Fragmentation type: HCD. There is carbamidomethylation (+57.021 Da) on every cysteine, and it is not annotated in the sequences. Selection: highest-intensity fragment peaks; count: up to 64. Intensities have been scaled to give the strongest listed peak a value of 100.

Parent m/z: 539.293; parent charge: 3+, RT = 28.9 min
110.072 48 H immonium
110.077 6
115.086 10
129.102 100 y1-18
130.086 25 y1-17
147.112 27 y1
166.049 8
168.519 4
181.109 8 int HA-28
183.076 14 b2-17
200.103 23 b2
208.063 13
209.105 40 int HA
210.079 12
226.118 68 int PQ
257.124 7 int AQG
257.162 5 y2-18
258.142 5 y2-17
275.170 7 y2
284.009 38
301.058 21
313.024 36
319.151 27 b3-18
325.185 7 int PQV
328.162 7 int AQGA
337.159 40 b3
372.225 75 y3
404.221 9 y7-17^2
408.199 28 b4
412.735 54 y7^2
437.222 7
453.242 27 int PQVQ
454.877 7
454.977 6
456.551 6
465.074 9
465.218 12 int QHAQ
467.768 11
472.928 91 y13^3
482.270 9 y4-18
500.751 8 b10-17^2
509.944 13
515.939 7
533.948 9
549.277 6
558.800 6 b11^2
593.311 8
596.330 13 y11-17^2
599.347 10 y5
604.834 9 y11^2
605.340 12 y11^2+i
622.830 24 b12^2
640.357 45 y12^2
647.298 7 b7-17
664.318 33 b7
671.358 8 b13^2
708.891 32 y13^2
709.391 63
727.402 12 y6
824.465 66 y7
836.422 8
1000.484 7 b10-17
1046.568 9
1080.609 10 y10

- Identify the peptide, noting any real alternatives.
  1. AQHAQGAKPQVQPQK: 0.99